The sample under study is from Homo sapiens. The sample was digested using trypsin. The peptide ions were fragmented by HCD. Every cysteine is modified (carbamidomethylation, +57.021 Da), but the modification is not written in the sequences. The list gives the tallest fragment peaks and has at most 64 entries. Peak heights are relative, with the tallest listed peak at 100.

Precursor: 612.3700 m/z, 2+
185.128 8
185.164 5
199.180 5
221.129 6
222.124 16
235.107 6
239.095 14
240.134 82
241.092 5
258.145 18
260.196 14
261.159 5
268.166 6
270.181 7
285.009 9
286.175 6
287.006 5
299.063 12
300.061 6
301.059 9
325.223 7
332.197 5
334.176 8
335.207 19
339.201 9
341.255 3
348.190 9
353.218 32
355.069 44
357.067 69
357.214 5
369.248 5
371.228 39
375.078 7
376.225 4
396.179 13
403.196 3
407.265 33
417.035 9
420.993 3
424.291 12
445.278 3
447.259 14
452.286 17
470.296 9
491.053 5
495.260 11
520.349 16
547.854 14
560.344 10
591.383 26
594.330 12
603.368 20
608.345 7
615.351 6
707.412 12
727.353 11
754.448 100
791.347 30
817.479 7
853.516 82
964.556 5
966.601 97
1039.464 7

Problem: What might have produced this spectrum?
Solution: EKLVYAIFLK (very strong, 99%)

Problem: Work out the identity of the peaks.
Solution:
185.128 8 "internal AI"
185.164 5 "n/a"
199.180 5 "n/a"
221.129 6 "n/a"
222.124 16 "n/a"
235.107 6 "internal YA"
239.095 14 "n/a"
240.134 82 "b2-H2O"
241.092 5 "n/a"
258.145 18 "b2"
260.196 14 "y2"
261.159 5 "internal IF"
268.166 6 "n/a"
270.181 7 "n/a"
285.009 9 "n/a"
286.175 6 "n/a"
287.006 5 "n/a"
299.063 12 "n/a"
300.061 6 "n/a"
301.059 9 "n/a"
325.223 7 "n/a"
332.197 5 "internal AIF"
334.176 8 "internal VYA"
335.207 19 "n/a"
339.201 9 "n/a"
341.255 3 "internal KLV"
348.190 9 "internal YAI"
353.218 32 "b3-H2O"
355.069 44 "n/a"
357.067 69 "n/a"
357.214 5 "n/a"
369.248 5 "n/a"
371.228 39 "b3"
375.078 7 "n/a"
376.225 4 "internal LVY"
396.179 13 "n/a"
403.196 3 "n/a"
407.265 33 "y3"
417.035 9 "n/a"
420.993 3 "n/a"
424.291 12 "n/a"
445.278 3 "internal AIFL"
447.259 14 "internal LVYA"
452.286 17 "b4-H2O"
470.296 9 "b4"
491.053 5 "n/a"
495.260 11 "internal YAIF"
520.349 16 "y4"
547.854 14 "y9^2+"
560.344 10 "n/a"
591.383 26 "y5"
594.330 12 "n/a"
603.368 20 "precursor-H2O^2+"
608.345 7 "n/a"
615.351 6 "b5-H2O"
707.412 12 "n/a"
727.353 11 "n/a"
754.448 100 "y6"
791.347 30 "n/a"
817.479 7 "b7"
853.516 82 "y7"
964.556 5 "b8"
966.601 97 "y8"
1039.464 7 "n/a"